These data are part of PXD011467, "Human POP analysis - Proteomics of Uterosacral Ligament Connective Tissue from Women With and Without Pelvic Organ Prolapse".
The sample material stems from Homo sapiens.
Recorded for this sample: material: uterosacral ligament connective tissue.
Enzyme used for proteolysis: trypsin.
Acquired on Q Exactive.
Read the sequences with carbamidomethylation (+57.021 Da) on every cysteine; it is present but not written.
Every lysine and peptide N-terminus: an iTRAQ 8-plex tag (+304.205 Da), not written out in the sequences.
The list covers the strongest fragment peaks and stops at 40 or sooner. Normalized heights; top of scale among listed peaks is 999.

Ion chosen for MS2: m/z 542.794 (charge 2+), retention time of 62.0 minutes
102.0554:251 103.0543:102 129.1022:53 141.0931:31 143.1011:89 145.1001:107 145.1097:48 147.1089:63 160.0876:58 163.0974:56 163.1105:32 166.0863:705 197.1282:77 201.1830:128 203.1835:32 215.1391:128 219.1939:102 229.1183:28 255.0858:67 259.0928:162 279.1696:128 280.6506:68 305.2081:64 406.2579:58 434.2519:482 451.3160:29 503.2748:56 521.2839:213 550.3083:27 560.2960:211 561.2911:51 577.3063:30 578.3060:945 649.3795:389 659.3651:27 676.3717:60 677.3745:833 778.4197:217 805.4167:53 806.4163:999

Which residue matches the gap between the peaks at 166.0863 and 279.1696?
The spacing comes out at 113.0833. That corresponds to leucine or isoleucine (L/I), residue mass 113.0841.

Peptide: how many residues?
7 amino acid residues.

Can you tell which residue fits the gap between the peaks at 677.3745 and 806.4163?
The spacing of 129.0418 matches glutamate (E), whose residue mass is 129.0426.

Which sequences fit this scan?
#1 ESGVELF (prob. 0.99)

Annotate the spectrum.
imm E	102.0554
y1	166.0863
internal VE	229.1183
y2	279.1696
a1	406.2579
b1	434.2519
b2-H2O	503.2748
b2	521.2839
a3	550.3083
b3-H2O	560.2960
b3	578.3060
a4	649.3795
b4-H2O	659.3651
b4	677.3745
a5	778.4197
b5	806.4163

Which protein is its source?
Collagen alpha-1(XIV) chain (COL14A1, Q05707), residues 284 to 290.

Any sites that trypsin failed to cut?
No missed sites.